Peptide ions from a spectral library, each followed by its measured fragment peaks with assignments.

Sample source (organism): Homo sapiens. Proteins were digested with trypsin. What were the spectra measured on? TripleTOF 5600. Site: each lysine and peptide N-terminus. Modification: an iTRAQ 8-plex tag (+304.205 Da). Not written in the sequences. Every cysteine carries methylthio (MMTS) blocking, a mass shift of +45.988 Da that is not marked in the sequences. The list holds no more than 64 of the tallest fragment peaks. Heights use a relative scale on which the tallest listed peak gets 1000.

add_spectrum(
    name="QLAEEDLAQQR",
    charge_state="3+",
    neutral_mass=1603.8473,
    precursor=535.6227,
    mz=[433.269,546.357,502.276,262.152,730.392,615.355,617.391,1069.718,175.119,990.510,418.292,305.210,431.243,859.425,201.183,746.437,303.179,988.463,143.100,809.470,766.409,158.093,286.151,145.105,147.108,201.089,141.094,451.312,518.352,241.084,765.513,219.195,414.215,205.189,405.273,102.055,305.218,203.183,221.193,185.129,304.231,396.202,201.123,356.109,581.355,397.181,485.254,390.298,149.118,173.092,652.432,971.447,281.052,139.086,229.119,259.095,374.117,328.169,157.104,157.135,217.136,598.345,924.497,159.107],
    height=[1000,518,441,370,263,253,226,223,222,192,179,177,174,172,154,145,136,116,106,104,95,90,88,86,83,82,80,80,79,77,74,74,73,70,70,68,61,61,59,55,55,55,54,49,49,49,46,46,43,43,42,40,38,37,37,37,35,34,34,34,34,34,34,31],
    label=["b1+","b2+","y4+","","y6+","y5+","b3+","","y1+","b6+","","","y3+","y7+","","b4+","y2+","y8+","","","","y1-NH3+","y2-NH3+","","","internal AE","","","a2+","internal EE-H2O","","","y3-NH3+","","a1+","imm. E","","","","internal LA","","","internal DL-CO","internal EED-H2O","","","y4-NH3+","","","internal AE-CO","","y8-NH3+","","","internal DL","internal EE","internal EED","","","internal LA-CO","","","",""]
)
P(correct): 99%